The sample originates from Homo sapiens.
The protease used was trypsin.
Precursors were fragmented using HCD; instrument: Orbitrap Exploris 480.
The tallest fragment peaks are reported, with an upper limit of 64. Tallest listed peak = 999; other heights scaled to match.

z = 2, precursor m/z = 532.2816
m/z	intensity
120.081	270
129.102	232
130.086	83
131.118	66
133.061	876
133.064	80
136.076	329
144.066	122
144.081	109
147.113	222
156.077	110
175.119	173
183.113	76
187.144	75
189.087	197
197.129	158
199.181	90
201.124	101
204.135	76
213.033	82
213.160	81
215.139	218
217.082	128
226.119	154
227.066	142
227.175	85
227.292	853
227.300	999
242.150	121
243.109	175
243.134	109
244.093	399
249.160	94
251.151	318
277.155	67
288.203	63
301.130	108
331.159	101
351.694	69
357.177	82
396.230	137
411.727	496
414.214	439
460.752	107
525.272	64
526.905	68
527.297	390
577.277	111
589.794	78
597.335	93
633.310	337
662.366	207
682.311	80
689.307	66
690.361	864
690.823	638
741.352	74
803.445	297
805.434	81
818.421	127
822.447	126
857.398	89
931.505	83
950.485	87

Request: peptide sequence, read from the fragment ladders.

Neutral precursor mass: 1062.549 Da, from m/z 532.2816 at charge 2+.

b ions read from the N-terminal end; the starting point is a proton (1.007):
b2 251.151: +250.144 = a gap that fits H + L/I (order open)
b3 414.214: +163.063 = Y
b4 527.297: +113.083 = L/I
b5 690.361: +163.064 = Y
b6 803.445: +113.084 = L/I
b7 931.505: +128.060 = Q
From the final b ion to the whole peptide (MH+ minus water): 114.04 = N

That gives {250.144}YLYLQN; these steps do not settle the rest. Leu and Ile weigh the same, so both are written L.

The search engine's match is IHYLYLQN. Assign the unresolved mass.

250.144 = IH (calculated 250.143)
The whole peptide comes to 1062.550 Da, against 1062.549 measured.

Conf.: near certain
Peak identities:
133.061 y1
251.151 b2
414.214 b3
527.297 b4
690.361 b5
803.445 b6
931.505 b7
243.109 y2-H2O
244.093 y2-NH3
357.177 y3-NH3
662.366 a5
577.277 HYLY internal
136.076 Y immonium